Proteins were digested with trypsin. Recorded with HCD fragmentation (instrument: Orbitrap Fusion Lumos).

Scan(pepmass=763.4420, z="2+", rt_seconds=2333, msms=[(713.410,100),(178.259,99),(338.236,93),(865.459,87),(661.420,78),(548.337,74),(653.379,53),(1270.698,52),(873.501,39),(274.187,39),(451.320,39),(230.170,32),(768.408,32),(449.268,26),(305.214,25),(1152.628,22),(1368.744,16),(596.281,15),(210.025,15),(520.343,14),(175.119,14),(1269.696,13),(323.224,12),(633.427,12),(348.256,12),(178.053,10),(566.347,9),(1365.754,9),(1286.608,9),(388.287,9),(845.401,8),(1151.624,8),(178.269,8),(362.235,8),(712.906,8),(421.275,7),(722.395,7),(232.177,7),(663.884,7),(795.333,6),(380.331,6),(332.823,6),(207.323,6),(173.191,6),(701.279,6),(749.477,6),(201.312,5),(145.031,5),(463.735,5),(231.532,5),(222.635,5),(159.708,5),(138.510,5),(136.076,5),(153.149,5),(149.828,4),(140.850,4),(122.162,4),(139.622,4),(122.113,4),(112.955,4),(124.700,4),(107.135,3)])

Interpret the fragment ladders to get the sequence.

The 2+ precursor at m/z 763.4420 corresponds to a neutral mass of 1524.869 Da.

y series | from C-terminus | start H2O + H+ (19.018):
y1 451.320: +432.302 = K(+304.21)
y2 566.347: +115.027 = D
y3 653.379: +87.032 = S
y4 768.408: +115.029 = D
y5 865.459: +97.051 = P
Remainder from the last y ion to MH+: 660.42 = unidentified residues

That gives <660.42>PDSDK[+304.2071]; these steps do not settle the rest.

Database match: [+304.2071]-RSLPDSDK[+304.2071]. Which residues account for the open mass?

660.42 Da is [+304.2071]-RSL, whose residues add up to 660.424.
Peptide mass: 1524.876 Da (calculated).

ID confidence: good
Peaks accounted for:
451.320,y1+ +K[+304.2071]
566.347,y2+ +D
653.379,y3+ +S
768.408,y4+ +D
865.459,y5+ +P
873.501,b5+
548.337,y2-H2O+
305.214,tag ion